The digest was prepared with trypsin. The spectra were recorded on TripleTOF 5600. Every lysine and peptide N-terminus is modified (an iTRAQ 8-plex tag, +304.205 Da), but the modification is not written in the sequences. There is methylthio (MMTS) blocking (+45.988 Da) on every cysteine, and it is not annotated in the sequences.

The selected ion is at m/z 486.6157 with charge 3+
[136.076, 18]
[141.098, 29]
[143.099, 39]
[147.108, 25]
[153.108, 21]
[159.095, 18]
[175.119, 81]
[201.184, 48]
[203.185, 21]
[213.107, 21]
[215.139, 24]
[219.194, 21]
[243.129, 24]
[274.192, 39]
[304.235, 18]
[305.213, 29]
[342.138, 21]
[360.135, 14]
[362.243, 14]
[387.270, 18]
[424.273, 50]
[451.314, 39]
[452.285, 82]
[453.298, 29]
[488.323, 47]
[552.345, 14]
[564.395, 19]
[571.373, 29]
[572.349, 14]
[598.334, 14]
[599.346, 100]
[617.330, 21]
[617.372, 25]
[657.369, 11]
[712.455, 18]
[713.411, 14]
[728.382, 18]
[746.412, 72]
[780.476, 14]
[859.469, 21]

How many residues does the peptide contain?
Length: 9 residues.

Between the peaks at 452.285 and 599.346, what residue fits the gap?
Spacing 147.061 -> phenylalanine (F), residue mass 147.068.

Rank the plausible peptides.
FFLEETLVR, probability 0.99

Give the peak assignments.
175.119 = y1+ | 215.139 = internal TL | 274.192 = y2+ | 305.213 = intact tag | 387.270 = y3+ | 452.285 = b1+ | 488.323 = y4+ | 599.346 = b2+ | 617.372 = y5+ | 728.382 = y6-H2O+ | 746.412 = y6+

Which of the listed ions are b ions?
b1 and b2.

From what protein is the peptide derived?
Opioid growth factor receptor (OGFR, Q9NZT2), residues 235 to 243.

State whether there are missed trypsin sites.
No site was missed.

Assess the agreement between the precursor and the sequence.
Taking 486.6150 as the calculated m/z, the error equals +1.4 ppm.